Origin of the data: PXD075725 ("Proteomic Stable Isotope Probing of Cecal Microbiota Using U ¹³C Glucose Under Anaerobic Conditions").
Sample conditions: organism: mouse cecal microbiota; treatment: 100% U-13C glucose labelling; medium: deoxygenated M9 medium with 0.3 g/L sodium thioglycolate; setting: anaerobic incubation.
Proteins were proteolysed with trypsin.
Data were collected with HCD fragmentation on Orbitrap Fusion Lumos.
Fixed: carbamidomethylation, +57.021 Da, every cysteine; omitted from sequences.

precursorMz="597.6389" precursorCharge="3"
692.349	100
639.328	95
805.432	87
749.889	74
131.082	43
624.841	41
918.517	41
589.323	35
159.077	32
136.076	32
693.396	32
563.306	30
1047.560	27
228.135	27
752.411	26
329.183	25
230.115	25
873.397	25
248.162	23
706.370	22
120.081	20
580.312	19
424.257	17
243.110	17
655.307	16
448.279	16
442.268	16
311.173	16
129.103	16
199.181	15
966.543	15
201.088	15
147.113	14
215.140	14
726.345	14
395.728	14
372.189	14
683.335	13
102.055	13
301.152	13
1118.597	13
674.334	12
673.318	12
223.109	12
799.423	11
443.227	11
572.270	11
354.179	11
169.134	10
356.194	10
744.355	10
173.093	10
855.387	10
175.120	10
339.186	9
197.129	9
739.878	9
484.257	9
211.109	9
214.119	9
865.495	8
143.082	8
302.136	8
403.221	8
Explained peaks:
mz,ion
147.113,y1
248.162,y2
448.279,y4
563.306,y5
692.349,y6
805.432,y7
403.221,y7^2+
918.517,y8
1047.560,y9
1118.597,y10
159.077,b2
230.115,b3
301.152,b4
372.189,b5
443.227,b6
572.270,b7
673.318,b8
744.355,b9
873.397,b10
129.103,y1-18
674.334,y6-18
354.179,b5-18
655.307,b8-18
726.345,b9-18
855.387,b10-18
131.082,a2
143.082,int AA
173.093,int TA
197.129,int IT-18
201.088,int AE
214.119,int AAA
215.140,int IT
302.136,int AET
102.055,Imm-E
Best match: SAAAAAETAELIEDSITK
Conf.: 99%
Chemical formula: C75H127N19O31
Precursor mass error: +0.2 ppm
Matched intensity: 52%
Bonds covered: 15 of 17
Residues whose order the peaks leave open: S1-A2, S15-I16